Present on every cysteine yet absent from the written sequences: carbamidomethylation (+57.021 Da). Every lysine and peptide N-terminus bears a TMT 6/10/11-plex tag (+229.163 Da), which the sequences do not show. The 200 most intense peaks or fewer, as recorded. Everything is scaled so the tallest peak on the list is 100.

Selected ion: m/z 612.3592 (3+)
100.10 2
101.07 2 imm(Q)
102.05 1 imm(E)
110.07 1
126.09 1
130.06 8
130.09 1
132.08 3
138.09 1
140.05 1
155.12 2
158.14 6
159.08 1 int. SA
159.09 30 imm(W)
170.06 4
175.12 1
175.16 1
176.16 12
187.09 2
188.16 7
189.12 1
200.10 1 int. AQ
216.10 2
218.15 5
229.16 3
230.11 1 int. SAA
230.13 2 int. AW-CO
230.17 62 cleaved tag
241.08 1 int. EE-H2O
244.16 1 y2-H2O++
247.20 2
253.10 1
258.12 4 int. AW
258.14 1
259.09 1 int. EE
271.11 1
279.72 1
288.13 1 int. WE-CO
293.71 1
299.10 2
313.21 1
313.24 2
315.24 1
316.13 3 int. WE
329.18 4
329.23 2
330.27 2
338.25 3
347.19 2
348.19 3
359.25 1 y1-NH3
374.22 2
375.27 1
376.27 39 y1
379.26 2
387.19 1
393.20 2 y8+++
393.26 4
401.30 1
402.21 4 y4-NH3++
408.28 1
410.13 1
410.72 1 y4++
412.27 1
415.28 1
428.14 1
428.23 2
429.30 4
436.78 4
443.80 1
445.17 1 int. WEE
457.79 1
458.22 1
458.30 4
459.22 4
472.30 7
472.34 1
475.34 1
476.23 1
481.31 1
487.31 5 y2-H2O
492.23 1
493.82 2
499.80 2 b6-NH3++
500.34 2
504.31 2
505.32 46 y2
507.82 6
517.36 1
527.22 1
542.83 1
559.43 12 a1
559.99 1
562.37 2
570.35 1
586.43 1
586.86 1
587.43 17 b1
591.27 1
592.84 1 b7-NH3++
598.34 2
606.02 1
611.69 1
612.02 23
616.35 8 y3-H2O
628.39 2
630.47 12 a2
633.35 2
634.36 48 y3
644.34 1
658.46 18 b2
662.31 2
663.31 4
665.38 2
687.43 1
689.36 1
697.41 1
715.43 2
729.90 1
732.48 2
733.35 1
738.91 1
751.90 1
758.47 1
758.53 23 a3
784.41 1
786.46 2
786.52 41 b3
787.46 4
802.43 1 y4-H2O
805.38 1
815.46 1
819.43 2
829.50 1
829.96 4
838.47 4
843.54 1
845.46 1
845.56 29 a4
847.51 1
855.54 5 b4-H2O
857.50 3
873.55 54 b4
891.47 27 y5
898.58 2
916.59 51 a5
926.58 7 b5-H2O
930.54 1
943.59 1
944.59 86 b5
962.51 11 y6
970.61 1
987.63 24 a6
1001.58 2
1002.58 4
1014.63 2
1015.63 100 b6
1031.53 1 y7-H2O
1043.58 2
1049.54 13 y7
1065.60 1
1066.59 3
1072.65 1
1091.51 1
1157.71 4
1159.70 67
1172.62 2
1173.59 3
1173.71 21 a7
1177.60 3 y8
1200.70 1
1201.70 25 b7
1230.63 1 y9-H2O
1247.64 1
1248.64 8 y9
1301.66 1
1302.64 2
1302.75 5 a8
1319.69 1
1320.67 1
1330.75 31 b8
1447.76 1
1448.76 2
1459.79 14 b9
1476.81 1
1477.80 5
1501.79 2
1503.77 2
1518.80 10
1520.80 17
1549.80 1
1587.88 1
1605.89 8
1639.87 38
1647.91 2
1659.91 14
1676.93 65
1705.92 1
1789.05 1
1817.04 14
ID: KAQSAAWEEK, probability 99%
Mods: only the fixed ones
Calculated mass: 1834.0557 Da
Error: +0.0 ppm
Intensity explained: 63%
Bond coverage: 9 of 9
Source protein: Uncharacterized protein (NEMVEDRAFT_v1g233305, A7SK16)
Residues: 331-340
Order taken from the database: none

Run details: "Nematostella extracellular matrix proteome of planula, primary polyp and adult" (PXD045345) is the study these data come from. Organism of origin: Nematostella vectensis. The digestion used trypsin. Instrument | Q Exactive.